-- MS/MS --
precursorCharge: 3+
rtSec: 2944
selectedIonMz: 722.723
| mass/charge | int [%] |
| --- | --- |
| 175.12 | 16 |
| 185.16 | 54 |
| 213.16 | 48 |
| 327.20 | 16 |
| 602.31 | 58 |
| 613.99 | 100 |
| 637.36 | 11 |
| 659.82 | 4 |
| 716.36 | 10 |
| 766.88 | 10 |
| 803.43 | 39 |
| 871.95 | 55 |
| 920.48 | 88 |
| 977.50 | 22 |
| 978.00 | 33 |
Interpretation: VLNPPLTLN(+0.98)ERDGLTASAQR [0.90]
Calculated monoisotopic mass: 2165.1440 Da; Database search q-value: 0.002; Residues whose order the peaks leave open: V1-L2, P5-L6, E10-D12, G13-Q19
Ions assigned:
175.12	y1
803.43	y8
602.31	y11^2+
659.82	y12^2+
716.36	y13^2+
766.88	y14^2+
871.95	y16^2+
920.48	y17^2+
613.99	y17^3+
977.50	y18^2+
213.16	b2
327.20	b3
185.16	a2
637.36	internal-PPLTLN(+0.98)
978.00	y18^2+ 13C

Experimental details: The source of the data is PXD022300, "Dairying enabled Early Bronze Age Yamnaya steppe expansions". Ancient dental calculus from individuals of the western Eurasian steppe, from the Eneolithic to the Late Bronze Age, was analysed by shotgun palaeoproteomics. The aim was to detect dietary milk proteins and their animal source, and to test whether dairying began at the start of the Early Bronze Age. Each run is one individual's calculus extract. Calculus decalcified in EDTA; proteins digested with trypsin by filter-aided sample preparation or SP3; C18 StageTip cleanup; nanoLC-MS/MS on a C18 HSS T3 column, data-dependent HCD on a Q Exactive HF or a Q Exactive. Recorded for this sample: organism: Homo sapiens; material: dental calculus (ancient). Proteins were cut into peptides with trypsin. Tandem mass spectra were obtained on Q Exactive HF.